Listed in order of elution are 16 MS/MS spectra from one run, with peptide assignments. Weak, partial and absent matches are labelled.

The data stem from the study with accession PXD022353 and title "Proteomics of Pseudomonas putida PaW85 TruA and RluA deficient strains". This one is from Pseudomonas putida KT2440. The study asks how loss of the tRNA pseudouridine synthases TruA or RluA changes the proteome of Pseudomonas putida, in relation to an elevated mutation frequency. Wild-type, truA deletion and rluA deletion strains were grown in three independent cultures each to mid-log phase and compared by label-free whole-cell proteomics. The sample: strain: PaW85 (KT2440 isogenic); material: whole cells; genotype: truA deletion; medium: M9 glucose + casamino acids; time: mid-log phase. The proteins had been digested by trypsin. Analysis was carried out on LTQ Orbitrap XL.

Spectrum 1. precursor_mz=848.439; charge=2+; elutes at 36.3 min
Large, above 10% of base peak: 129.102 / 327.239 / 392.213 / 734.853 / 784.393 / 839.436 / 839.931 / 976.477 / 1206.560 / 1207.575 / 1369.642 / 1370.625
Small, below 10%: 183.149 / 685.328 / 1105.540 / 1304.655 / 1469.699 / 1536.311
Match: KVVYTENAARGDTSGK (confidence 90%)
Labelled peaks: 392.21 y4 | 976.48 y10 | 1105.54 y11 +E | 1206.56 y12 +T | 1369.64 y13 +Y | 685.33 y13(2+) | 734.85 y14(2+) +V | 784.39 y15(2+) +V | 327.24 b3 +KVV | 1304.66 b12 | 129.10 y1-H2O | 839.44 precursor-H2O(2+) | 839.93 precursor-NH3(2+)

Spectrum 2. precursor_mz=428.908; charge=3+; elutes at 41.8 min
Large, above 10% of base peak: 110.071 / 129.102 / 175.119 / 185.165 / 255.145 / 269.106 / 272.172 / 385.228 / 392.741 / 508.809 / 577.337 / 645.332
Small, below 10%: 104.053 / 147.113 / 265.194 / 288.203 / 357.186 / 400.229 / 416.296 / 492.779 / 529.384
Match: MHKETELKLR (confidence 99%)
Labelled peaks: 175.12 y1 +R | 288.20 y2 +L | 416.30 y3 +K | 529.38 y4 +L | 265.19 y4(2+) | 508.81 y8(2+) | 577.34 y9(2+) +H | 385.23 y9(3+) | 269.11 b2 +MH | 104.05 immonium M | 110.07 immonium H

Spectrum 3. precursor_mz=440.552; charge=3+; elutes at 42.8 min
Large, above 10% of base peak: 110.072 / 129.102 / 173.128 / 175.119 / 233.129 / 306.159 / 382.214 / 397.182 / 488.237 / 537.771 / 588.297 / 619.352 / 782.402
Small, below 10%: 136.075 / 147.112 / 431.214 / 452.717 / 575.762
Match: GSTVAERPSEMR (confidence 99%)
Labelled peaks: 175.12 y1 +R | 306.16 y2 +M | 452.72 y7(2+) | 488.24 y8(2+) +A | 537.77 y9(2+) +V | 588.30 y10(2+) +T

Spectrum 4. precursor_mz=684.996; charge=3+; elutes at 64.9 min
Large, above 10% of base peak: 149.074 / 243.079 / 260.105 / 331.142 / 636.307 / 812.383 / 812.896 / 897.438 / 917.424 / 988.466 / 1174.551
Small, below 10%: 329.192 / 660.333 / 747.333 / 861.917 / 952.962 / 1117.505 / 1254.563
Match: MQAVLQQHEAQEGDAAAQK (confidence 90%)
Labelled peaks: 660.33 y7 | 917.42 y9 +QE | 988.47 y10 +A | 1117.51 y11 +E | 1254.56 y12 +H | 812.38 y15(2+) +LQQ | 861.92 y16(2+) +V | 897.44 y17(2+) +A | 260.11 b2 +MQ | 331.14 b3 +A | 747.33 y14-NH3(2+) | 952.96 y18-NH3(2+) | 243.08 b2-NH3

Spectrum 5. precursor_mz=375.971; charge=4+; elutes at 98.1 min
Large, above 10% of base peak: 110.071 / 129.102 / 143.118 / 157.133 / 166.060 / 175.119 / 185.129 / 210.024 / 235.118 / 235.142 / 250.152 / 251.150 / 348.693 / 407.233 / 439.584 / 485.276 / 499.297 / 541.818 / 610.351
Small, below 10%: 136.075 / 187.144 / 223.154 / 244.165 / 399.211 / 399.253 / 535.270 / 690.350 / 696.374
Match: ALPHIGDGLKPVQR (confidence 99%)
Labelled peaks: 175.12 y1 +R | 499.30 y4 +PVQ | 250.15 y4(2+) | 399.25 y7(2+) +GLK | 485.28 y9(2+) +GD | 541.82 y10(2+) +I | 610.35 y11(2+) +H | 407.23 y11(3+) | 439.58 y12(3+) +P | 185.13 b2 +AL | 157.13 a2 | 223.15 HI-CO internal | 235.12 PH internal | 251.15 HI internal | 110.07 immonium H

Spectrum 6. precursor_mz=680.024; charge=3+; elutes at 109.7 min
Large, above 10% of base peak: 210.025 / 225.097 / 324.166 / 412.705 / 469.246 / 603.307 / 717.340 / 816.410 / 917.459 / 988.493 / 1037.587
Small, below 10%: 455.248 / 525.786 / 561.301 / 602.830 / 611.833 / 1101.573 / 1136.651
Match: FGPQKHEIIATVNSFHGR (confidence 90%)
Labelled peaks: 603.31 y5 | 717.34 y6 +N | 816.41 y7 +V | 917.46 y8 +T | 988.49 y9 +A | 1101.57 y10 +I | 412.71 b7(2+) | 469.25 b8(2+) +I | 525.79 b9(2+) +I | 561.30 b10(2+) +A | 611.83 b11(2+) +T | 602.83 b11-H2O(2+)

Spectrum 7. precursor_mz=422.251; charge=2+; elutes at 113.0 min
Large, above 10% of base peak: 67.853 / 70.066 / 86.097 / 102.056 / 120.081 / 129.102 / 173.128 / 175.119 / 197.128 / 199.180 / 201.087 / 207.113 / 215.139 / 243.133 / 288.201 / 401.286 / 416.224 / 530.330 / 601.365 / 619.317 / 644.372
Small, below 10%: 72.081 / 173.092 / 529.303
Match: ELAELIR (confidence 90%); or ELAELLR (confidence 5%)
Labelled peaks, taking the likeliest candidate: 175.12 y1 +R | 288.20 y2 +I | 401.29 y3 +L | 530.33 y4 +E | 601.37 y5 +A | 243.13 b2 +EL | 102.06 a1 | 215.14 a2 | 173.09 AE-CO internal | 201.09 AE internal | 86.10 immonium L/I

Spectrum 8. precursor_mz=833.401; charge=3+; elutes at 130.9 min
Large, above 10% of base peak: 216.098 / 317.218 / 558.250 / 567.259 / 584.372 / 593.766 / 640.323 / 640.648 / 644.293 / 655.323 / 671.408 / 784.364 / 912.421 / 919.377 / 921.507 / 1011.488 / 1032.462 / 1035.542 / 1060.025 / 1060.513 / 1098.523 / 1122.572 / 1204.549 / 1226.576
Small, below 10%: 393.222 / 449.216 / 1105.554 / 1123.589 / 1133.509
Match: RYEPEEDLTATASNSYSPAVGIK (confidence 90%)
Labelled peaks: 317.22 y3 +GIK | 584.37 y6 +PAV | 671.41 y7 +S | 921.51 y9 +SY | 1035.54 y10 +N | 1122.57 y11 +S | 449.22 b3 +RYE | 919.38 b7 | 1032.46 b8 +L | 1133.51 b9 +T | 567.26 b9(2+) | 1204.55 b10 +A | 1105.55 y11-NH3 | 558.25 b9-H2O(2+) | 593.77 b10-H2O(2+) | 644.29 b11-H2O(2+)

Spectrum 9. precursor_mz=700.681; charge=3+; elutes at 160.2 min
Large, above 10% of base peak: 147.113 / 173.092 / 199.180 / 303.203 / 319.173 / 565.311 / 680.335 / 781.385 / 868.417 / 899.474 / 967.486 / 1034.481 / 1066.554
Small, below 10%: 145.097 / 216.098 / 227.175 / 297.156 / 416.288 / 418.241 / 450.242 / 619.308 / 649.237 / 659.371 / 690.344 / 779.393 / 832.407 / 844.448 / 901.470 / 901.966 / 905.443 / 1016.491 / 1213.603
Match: QIDYVASQEVVSTDFVGSR (confidence 99%)
Labelled peaks: 319.17 y3 +GSR | 418.24 y4 +V | 565.31 y5 +F | 680.34 y6 +D | 781.39 y7 +T | 868.42 y8 +S | 967.49 y9 +V | 1066.55 y10 +V | 619.31 b5 | 690.34 b6 +A | 905.44 b8 +SQ | 1034.48 b9 +E | 216.10 SQ internal

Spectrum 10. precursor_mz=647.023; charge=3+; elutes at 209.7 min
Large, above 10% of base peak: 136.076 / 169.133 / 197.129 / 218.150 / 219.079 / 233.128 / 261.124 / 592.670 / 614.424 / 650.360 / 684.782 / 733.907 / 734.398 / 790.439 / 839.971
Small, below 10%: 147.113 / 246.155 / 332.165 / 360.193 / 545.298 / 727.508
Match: YPVIGESHDDVLGILLAK (confidence 90%)
Labelled peaks: 147.11 y1 +K | 218.15 y2 +A | 614.42 y6 | 727.51 y7 +L | 790.44 y15(2+) | 839.97 y16(2+) +V | 592.67 y17(3+) +P | 261.12 b2 +YP | 360.19 b3 +V | 233.13 a2 | 169.13 PV-CO internal | 197.13 PV internal | 136.08 immonium Y

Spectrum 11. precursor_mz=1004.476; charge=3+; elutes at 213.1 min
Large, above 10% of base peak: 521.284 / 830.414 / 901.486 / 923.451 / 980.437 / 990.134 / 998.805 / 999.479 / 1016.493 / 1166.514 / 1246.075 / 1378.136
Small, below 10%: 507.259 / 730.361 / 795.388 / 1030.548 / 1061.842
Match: TRPMRIEEFAVEEAWWGSEADGFAAR (confidence 60%); or something unlisted (confidence 40%)
Labelled peaks: 521.28 y5 | 980.44 y10 | 1166.51 y11 +W | 507.26 b8(2+) | 730.36 b12(2+) | 830.41 b14(2+) +EA | 923.45 b15(2+) +W | 1016.49 b16(2+) +W | 1246.08 b21(2+) | 998.81 precursor-NH3(3+)

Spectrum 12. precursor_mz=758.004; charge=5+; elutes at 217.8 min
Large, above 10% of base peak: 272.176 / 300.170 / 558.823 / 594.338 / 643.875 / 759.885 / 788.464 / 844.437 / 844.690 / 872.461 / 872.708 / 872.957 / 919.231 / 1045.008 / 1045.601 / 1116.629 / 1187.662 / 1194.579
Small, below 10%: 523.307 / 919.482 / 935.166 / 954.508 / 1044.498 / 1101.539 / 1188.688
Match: LWLEEGGAKPAFVSGHSLGEYSALVAAGSISLKDAVR (confidence 45%); or LWLEEGGAKPAFVSGHSLGEYSALVAAGSLSLKDAVR (confidence 15%); or something unlisted (confidence 40%)
Labelled peaks, taking the likeliest candidate: 788.46 y7 | 1045.60 y10 +GSI | 523.31 y10(2+) | 1116.63 y11 +A | 558.82 y11(2+) | 1187.66 y12 +A | 594.34 y12(2+) | 643.88 y13(2+) +V | 300.17 b2 +LW | 272.18 a2

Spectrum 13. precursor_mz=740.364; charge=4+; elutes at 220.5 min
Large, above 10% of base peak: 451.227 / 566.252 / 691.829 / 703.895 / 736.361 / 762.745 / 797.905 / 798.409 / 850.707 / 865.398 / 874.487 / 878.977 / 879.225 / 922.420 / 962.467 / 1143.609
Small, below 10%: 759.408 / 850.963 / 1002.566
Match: MVGREPKPGDSPMVIVDDIGEGLDFER (confidence 90%)
Labelled peaks: 451.23 y3 +FER | 566.25 y4 +D | 736.36 y6 +GL | 865.40 y7 +E | 922.42 y8 +G | 691.83 b13(2+) | 797.91 b15(2+) +VI | 962.47 b18(2+) +VDD | 798.41 b23(3+)

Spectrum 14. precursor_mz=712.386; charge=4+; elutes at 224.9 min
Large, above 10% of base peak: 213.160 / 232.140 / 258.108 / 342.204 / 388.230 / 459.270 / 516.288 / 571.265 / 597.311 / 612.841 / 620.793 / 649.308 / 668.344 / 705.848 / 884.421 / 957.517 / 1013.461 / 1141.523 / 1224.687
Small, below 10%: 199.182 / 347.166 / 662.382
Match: VIEASSGKLPLEVLLGVGAESEAHIDGR (confidence 99%)
Labelled peaks: 232.14 y2 +GR | 347.17 y3 +D | 597.31 y5 +HI | 668.34 y6 +A | 884.42 y8 +SE | 1013.46 y9 +E | 1141.52 y11 +GA | 571.27 y11(2+) | 620.79 y12(2+) +V | 649.31 y13(2+) +G | 705.85 y14(2+) +L | 213.16 b2 +VI | 342.20 b3 +E | 1224.69 b12 | 612.84 b12(2+) | 662.38 b13(2+) +V | 258.11 GAE internal

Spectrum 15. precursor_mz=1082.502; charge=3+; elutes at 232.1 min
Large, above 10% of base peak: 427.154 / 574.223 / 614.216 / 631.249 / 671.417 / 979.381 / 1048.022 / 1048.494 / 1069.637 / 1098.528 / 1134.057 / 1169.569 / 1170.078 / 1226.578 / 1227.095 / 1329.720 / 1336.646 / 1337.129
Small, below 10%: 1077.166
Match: (-17.03)-QGSGNFGYNAATGEYGDMIEMGILDPAKVTR (confidence 90%)
Labelled peaks: 671.42 y6 | 1069.64 y10 | 1329.72 y12 +EM | 1048.02 y19(2+) | 1098.53 y20(2+) +T | 1134.06 y21(2+) +A | 1169.57 y22(2+) +A | 1226.58 y23(2+) +N | 1336.65 y25(2+) +GY | 427.15 b5 | 574.22 b6 +F | 631.25 b7 +G | 979.38 b10 +YNA | 614.22 b7-NH3 | 1170.08 y22(2+)+i

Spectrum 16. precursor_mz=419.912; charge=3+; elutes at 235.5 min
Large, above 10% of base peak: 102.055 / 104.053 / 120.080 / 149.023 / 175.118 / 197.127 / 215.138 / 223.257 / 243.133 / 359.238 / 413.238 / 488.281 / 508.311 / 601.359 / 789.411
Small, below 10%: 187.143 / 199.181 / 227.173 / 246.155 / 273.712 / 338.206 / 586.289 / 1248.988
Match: ELLLGMLELAR (confidence 75%); or ELLLGMLEIAR (confidence 25%)
Labelled peaks, taking the likeliest candidate: 175.12 y1 +R | 246.16 y2 +A | 359.24 y3 +L | 488.28 y4 +E | 601.36 y5 +L | 243.13 b2 +EL | 338.21 b3-H2O | 102.06 a1 | 215.14 a2 | 199.18 LL-CO internal | 227.17 LL internal | 104.05 immonium M